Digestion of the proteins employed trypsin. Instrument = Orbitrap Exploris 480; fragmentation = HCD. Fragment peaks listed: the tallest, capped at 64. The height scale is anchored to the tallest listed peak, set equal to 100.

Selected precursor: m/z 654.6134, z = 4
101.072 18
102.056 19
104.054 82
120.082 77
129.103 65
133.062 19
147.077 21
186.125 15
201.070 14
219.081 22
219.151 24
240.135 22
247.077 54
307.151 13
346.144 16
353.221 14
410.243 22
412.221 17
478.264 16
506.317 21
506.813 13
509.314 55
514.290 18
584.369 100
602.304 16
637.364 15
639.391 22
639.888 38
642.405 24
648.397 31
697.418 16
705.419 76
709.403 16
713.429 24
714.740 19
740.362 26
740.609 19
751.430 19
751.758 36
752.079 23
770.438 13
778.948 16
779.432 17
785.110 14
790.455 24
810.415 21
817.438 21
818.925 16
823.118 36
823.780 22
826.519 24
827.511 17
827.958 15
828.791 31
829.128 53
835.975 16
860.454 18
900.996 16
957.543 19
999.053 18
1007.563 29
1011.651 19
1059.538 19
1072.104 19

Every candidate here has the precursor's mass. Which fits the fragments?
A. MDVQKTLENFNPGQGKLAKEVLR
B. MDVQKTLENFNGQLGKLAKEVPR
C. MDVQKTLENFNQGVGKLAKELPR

C; MDVQKTLENFNQGVGKLAKELPR. b and y ions matched: 11 for A, 12 for B and 18 for C.

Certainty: 90%
Labelled peaks:
584.369 y11^2
104.054 M immonium
120.082 F immonium
705.419 y13^2
247.077 b2
829.128 y22^3 iso1
639.888 y12-NH3^2
648.397 y12^2
828.791 y22^3
1007.563 y18^2
713.429 y6
826.519 y7
790.455 y21^3
642.405 y5
639.391 y12-H2O^2
219.081 a2
506.317 y9^2
1059.538 b9
1011.651 y9
714.740 y19^3
102.056 E immonium
999.053 y18-NH3^2
101.072 Q immonium
514.290 y4
346.144 b3
778.948 y14^2
602.304 b5
835.975 y15^2
186.125 int(GK)
770.438 y14-NH3^2